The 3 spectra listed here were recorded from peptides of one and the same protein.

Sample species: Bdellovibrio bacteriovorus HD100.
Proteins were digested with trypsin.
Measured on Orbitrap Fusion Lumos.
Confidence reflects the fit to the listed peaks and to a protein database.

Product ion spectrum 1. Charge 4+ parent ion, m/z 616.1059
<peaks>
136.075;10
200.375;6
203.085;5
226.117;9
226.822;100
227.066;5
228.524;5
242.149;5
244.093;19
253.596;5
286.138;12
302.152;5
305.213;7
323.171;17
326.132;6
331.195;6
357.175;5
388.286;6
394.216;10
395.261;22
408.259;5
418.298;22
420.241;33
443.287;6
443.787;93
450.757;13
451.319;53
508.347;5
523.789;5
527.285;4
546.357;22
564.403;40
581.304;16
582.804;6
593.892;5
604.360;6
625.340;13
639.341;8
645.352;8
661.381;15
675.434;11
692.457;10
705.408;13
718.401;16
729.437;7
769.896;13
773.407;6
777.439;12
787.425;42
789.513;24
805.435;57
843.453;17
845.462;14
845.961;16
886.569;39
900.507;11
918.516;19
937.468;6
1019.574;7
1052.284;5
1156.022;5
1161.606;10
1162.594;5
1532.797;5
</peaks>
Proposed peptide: (tmtpro)-LQDGSIQDVAMIPPQIK(tmtpro) - 99%
Fragment matches:
<peaks>
136.075;10 unknown
200.375;6 unknown
203.085;5 AM internal
226.117;9 PQ internal
226.822;100 unknown
227.066;5 unknown
228.524;5 unknown
242.149;5 IQ internal
244.093;19 QD internal
253.596;5 unknown
286.138;12 DVA internal
302.152;5 VAM internal
305.213;7 tag ion
323.171;17 PPQ internal
326.132;6 unknown
331.195;6 unknown
357.175;5 IQD internal
388.286;6 unknown
394.216;10 unknown
395.261;22 y(4)++
408.259;5 unknown
418.298;22 b(1)
420.241;33 unknown
443.287;6 unknown
443.787;93 y(5)++
450.757;13 unknown
451.319;53 y(1)
508.347;5 unknown
523.789;5 unknown
527.285;4 unknown
546.357;22 b(2)
564.403;40 y(2)
581.304;16 unknown
582.804;6 unknown
593.892;5 unknown
604.360;6 unknown
625.340;13 unknown
639.341;8 unknown
645.352;8 unknown
661.381;15 b(3)
675.434;11 y(3)-NH3
692.457;10 y(3)
705.408;13 unknown
718.401;16 b(4)
729.437;7 unknown
769.896;13 unknown
773.407;6 unknown
777.439;12 a(5)
787.425;42 b(5)-H2O
789.513;24 y(4)
805.435;57 b(5)
843.453;17 unknown
845.462;14 unknown
845.961;16 unknown
886.569;39 y(5)
900.507;11 b(6)-H2O
918.516;19 b(6)
937.468;6 unknown
1019.574;7 unknown
1052.284;5 unknown
1156.022;5 unknown
1161.606;10 b(8)
1162.594;5 unknown
1532.797;5 unknown
</peaks>

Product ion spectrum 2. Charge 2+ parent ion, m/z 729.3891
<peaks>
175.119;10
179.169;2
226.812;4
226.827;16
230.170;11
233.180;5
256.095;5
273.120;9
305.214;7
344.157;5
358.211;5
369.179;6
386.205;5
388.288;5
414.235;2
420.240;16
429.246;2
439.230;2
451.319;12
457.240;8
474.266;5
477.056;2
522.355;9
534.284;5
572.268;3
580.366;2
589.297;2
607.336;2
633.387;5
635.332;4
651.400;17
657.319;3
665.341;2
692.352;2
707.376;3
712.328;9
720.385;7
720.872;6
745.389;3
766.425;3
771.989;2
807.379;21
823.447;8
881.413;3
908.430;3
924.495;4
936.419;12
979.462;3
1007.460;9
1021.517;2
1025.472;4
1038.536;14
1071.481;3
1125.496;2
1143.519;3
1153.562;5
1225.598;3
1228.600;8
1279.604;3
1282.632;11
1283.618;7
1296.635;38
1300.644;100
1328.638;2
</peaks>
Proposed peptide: (tmtpro)-DNTGDEAK(tmtpro) - 99%
Fragment matches:
<peaks>
175.119;10 unknown
179.169;2 unknown
226.812;4 unknown
226.827;16 unknown
230.170;11 unknown
233.180;5 unknown
256.095;5 unknown
273.120;9 NTG internal
305.214;7 tag ion
344.157;5 unknown
358.211;5 unknown
369.179;6 unknown
386.205;5 unknown
388.288;5 unknown
414.235;2 unknown
420.240;16 b(1)
429.246;2 unknown
439.230;2 unknown
451.319;12 y(1)
457.240;8 unknown
474.266;5 unknown
477.056;2 unknown
522.355;9 y(2)
534.284;5 b(2)
572.268;3 unknown
580.366;2 unknown
589.297;2 unknown
607.336;2 a(3)
633.387;5 y(3)-H2O
635.332;4 b(3)
651.400;17 y(3)
657.319;3 unknown
665.341;2 unknown
692.352;2 b(4)
707.376;3 unknown
712.328;9 unknown
720.385;7 prec-H2O++
720.872;6 prec-NH3++
745.389;3 unknown
766.425;3 y(4)
771.989;2 unknown
807.379;21 b(5)
823.447;8 y(5)
881.413;3 unknown
908.430;3 a(6)
924.495;4 y(6)
936.419;12 b(6)
979.462;3 a(7)
1007.460;9 b(7)
1021.517;2 y(7)-NH3
1025.472;4 unknown
1038.536;14 y(7)
1071.481;3 unknown
1125.496;2 unknown
1143.519;3 unknown
1153.562;5 unknown
1225.598;3 unknown
1228.600;8 unknown
1279.604;3 unknown
1282.632;11 unknown
1283.618;7 unknown
1296.635;38 unknown
1300.644;100 unknown
1328.638;2 unknown
</peaks>

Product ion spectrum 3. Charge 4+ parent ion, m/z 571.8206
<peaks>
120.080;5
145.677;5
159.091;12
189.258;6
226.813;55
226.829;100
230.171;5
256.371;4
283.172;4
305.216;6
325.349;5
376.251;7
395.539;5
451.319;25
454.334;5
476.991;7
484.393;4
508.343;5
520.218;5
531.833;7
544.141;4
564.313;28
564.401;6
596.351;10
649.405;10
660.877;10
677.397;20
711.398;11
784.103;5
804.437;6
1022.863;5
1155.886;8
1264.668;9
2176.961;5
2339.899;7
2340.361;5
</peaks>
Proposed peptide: (tmtpro)-AMGIWTEEVRNEIK(tmtpro) - 99%
Fragment matches:
<peaks>
120.080;5 unknown
145.677;5 unknown
159.091;12 W immonium
189.258;6 unknown
226.813;55 unknown
226.829;100 unknown
230.171;5 unknown
256.371;4 unknown
283.172;4 unknown
305.216;6 tag ion
325.349;5 unknown
376.251;7 b(1)
395.539;5 unknown
451.319;25 y(1)
454.334;5 unknown
476.991;7 unknown
484.393;4 unknown
508.343;5 unknown
520.218;5 unknown
531.833;7 y(6)++
544.141;4 unknown
564.313;28 b(3)
564.401;6 y(2)
596.351;10 y(7)++
649.405;10 a(4)
660.877;10 y(8)++
677.397;20 b(4)
711.398;11 y(9)++
784.103;5 unknown
804.437;6 y(10)++
1022.863;5 unknown
1155.886;8 unknown
1264.668;9 unknown
2176.961;5 unknown
2339.899;7 unknown
2340.361;5 unknown
</peaks>

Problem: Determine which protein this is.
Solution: Ribonucleoside-diphosphate reductase (nrdA, Q6MLM3).

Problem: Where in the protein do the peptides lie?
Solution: DNTGDEAK (317-324), AMGIWTEEVRNEIK (649-662), LQDGSIQDVAMIPPQIK (663-679).

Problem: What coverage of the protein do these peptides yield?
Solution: 5% of the protein: 39 of 801 residues.